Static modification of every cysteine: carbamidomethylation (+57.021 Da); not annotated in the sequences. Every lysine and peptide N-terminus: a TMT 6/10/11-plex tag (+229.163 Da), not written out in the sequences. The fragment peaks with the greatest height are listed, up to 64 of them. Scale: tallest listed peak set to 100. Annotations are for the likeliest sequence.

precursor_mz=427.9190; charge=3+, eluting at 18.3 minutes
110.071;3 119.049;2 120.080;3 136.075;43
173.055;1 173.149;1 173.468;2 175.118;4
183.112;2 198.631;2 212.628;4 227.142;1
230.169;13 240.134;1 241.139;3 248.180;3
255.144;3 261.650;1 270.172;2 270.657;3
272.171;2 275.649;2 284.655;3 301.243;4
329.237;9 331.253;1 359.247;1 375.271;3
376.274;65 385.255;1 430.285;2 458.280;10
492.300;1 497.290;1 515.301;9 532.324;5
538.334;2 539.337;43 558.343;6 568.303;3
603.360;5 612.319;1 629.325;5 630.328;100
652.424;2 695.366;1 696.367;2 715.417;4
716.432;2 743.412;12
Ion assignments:
  376.274 y1
  539.337 y2
  270.172 y2++
  652.424 y3
  329.237 b1
  458.280 b2
  515.301 b3
  630.328 b4
  743.412 b5
  359.247 y1-NH3
  497.290 b3-H2O
  612.319 b4-H2O
  301.243 a1
  430.285 a2
  715.417 a5
  173.055 int. GD
  136.075 imm. Y
  230.169 tag ion
Candidate: VEGDLYK (high, 98%)
Modifications: only the fixed ones; Molecular formula: C53[13C]8H98N10[15N]2O17; Monoisotopic mass: 1280.7382 Da; Precursor mass error: -2.4 ppm; Share of listed intensity explained: 80%; Cleavages seen: 6 of 6; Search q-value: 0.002; Protein match: nitric oxide dioxygenase (CTHT_0019520, G0S336); Observed mass: 1280.735 Da

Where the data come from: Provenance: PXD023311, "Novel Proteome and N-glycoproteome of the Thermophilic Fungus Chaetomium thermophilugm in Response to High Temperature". Source organism: Thermochaetoides thermophila. Experimental condition: strain: CGMCC 3.17990; material: mycelium; medium: CCM medium; time: 3 days growth; temperature: 30, 50 and 55 °C mixed in one TMT set; fraction: 11. Protease: trypsin. MS2 spectra: HCD, acquired on Q Exactive Plus.